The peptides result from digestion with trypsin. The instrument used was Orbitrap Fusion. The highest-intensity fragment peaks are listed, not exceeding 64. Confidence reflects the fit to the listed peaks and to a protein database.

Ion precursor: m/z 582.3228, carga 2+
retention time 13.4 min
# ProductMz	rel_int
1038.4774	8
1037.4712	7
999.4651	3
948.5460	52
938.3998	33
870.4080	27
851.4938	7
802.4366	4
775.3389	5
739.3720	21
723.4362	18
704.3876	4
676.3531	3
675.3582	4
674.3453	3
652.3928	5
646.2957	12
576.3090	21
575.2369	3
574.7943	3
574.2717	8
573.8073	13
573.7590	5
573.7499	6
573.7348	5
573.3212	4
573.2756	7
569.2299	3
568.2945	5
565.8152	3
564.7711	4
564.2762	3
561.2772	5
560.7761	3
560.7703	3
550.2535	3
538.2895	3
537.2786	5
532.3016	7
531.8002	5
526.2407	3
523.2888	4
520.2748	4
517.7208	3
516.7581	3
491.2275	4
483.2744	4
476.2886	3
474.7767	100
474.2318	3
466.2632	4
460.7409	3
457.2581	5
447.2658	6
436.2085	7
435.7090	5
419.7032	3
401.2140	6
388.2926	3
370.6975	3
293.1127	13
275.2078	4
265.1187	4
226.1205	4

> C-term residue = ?
That is lysine (K).

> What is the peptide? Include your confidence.
TNPQAYTIKK
Assignment confidence: confident, 99%

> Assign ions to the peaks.
275.2078 = y2; 388.2926 = y3; 652.3928 = y5; 723.4362 = y6; 851.4938 = y7; 948.5460 = y8; 474.7767 = y8(2+); 531.8002 = y9(2+); 466.2632 = y8-17(2+); 523.2888 = y9-17(2+); 573.3212 = precursor-18(2+); 573.8073 = precursor-17(2+); 265.1187 = YT internal; 674.3453 = PQAYTI internal
Probably mixed in: YEMYEGSKR (2+, m/z 581.76): 293.1127 = b2; 447.2658 = y4; 576.3090 = y5; 739.3720 = y6; 870.4080 = y7